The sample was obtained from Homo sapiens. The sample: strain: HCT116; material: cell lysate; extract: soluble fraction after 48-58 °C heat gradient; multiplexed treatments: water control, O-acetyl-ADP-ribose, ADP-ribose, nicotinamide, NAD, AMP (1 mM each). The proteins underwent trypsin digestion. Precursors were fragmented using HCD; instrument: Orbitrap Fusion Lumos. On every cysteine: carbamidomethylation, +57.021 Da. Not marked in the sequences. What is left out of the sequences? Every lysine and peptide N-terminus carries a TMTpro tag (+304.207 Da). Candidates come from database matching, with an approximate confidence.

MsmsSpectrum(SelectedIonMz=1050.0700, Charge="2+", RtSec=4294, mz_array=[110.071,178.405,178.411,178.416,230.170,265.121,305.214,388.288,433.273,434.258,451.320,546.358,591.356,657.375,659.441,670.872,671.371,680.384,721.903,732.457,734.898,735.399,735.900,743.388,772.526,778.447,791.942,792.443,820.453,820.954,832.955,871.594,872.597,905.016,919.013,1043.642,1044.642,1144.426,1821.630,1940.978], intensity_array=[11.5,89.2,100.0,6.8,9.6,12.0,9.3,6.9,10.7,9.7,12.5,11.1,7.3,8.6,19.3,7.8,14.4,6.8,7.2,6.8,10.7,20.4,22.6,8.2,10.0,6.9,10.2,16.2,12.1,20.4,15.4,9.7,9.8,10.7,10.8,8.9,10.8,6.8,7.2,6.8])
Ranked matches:
#1 QLILVGDHCQLGPVVM(ox) [0.95]
Error: +0.7 ppm
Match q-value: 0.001
Source protein: Regulator of nonsense transcripts 1 (UPF1, Q92900)
Species: Homo sapiens
Cleavage: one end was not made by the enzyme
Order taken from the database: G6-D7, H8-C9, L11-V14, V15-M16
Ions assigned: 110.071 = imm H | 265.121 = y2 | 305.214 = whole tag | 433.273 = b1 | 546.358 = b2 | 659.441 = b3 | 670.872 = b9++ | 734.898 = b10++ | 772.526 = b4 | 871.594 = b5 | 872.597 = b5 iso1 | 1043.642 = b7 | 1044.642 = b7 iso1